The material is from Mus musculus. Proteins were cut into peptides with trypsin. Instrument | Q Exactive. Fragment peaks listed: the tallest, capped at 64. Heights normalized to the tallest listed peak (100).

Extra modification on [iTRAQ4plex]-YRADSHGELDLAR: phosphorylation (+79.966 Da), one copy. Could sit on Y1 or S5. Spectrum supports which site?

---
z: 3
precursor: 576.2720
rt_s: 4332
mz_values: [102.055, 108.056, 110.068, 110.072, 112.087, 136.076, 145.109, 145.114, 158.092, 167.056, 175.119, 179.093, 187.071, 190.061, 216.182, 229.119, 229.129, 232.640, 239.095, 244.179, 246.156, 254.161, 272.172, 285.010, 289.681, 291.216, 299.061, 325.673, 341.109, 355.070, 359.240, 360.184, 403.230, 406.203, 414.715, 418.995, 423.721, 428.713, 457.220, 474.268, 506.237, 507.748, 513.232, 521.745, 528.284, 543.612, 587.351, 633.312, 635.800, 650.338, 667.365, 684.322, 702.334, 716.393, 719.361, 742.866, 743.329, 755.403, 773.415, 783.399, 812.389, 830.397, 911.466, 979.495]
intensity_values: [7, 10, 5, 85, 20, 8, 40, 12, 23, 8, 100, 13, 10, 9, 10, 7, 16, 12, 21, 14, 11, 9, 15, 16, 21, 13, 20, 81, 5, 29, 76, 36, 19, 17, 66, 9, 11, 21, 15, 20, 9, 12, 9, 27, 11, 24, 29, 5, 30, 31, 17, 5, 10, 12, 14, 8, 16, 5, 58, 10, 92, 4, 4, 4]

Looking at b2^2+ at 232.640, b4^2+ at 325.673 and b4 at 650.338, the match is with S5, not with Y1. So it is S5: [iTRAQ4plex]-YRADS[Phospho]HGELDLAR.

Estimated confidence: very high, 99%
Peak assignments: 175.119 y1, 246.156 y2, 359.240 y3, 474.268 y4, 587.351 y5, 716.393 y6, 773.415 y7, 232.640 b2^2+, 650.338 b4, 325.673 b4^2+, 158.092 y1-NH3, 229.129 y2-NH3, 755.403 y7-H2O, 979.495 y9-H3PO4, 633.312 b4-NH3, 719.361 b5-H3PO4, 360.184 b5-H3PO4^2+, 428.713 b6-H3PO4^2+, 457.220 b7-H3PO4^2+, 521.745 b8-H3PO4^2+, 635.800 b10-H3PO4^2+, 543.612 precursor-H3PO4^3+, 187.071 int(AD), 229.119 int(LD), 102.055 imm(E), 110.072 imm(H), 112.087 imm(R-NH3), 136.076 imm(Y), 145.109 intact tag